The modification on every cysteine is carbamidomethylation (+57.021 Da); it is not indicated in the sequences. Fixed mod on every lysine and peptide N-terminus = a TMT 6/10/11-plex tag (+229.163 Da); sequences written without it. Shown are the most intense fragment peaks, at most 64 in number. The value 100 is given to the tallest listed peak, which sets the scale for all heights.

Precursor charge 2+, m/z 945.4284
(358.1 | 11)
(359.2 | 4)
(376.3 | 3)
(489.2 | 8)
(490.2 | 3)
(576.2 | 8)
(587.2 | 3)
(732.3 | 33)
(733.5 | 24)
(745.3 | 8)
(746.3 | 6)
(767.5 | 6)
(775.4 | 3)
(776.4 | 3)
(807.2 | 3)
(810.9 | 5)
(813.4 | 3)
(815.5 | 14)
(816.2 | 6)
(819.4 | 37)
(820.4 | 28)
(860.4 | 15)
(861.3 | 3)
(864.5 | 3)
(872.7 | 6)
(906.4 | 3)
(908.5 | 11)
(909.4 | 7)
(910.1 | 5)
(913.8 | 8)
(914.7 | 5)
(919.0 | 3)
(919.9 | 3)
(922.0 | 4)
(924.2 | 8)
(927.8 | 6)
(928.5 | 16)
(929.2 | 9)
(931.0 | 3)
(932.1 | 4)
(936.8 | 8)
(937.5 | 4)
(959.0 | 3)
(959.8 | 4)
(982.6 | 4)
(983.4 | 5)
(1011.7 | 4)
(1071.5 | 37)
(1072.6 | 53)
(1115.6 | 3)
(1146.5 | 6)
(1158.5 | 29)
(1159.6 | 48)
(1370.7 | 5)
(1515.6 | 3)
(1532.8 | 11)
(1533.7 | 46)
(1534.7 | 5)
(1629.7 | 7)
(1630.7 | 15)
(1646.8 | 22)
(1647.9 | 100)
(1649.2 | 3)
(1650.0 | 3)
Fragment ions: 358.1 = y3; 359.2 = y3 isotope; 732.3 = y6; 745.3 = b5; 819.4 = y7; 908.5 = b6; 909.4 = b6 isotope; 982.6 = y8; 1071.5 = b7; 1158.5 = b8; 1515.6 = b11-NH3; 1532.8 = b11; 1629.7 = b12-NH3; 1646.8 = b12
Possible identities: {"NNEGTYYSPNYNPQ": "99%"}
PTMs: only the fixed ones
Formula: C80[13C]4H117N20[15N]O29
Calculated monoisotopic mass: 1888.8431 Da
Explained intensity: 29%
Bonds covered: 6 of 13
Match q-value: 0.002
Source protein: Ceruloplasmin (CP, P00450)
Residues: 485-498
Order taken from the database: N1-T5, P9-Y11, P13-Q14

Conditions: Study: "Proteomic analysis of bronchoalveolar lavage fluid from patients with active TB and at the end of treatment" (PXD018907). The sample comes from Homo sapiens. Sample conditions: material: bronchoalveolar lavage fluid supernatant; mixed groups: active TB pretreatment and end of treatment in one TMT set; extract: albumin and IgG depleted, C18 StageTip fractionated peptides; fraction: fraction 2. Peptides were generated by digestion with trypsin. Fragmentation was carried out by CID, with Orbitrap Fusion Lumos as the instrument. Fragments were measured at unit resolution, so match them within 0.5 m/z.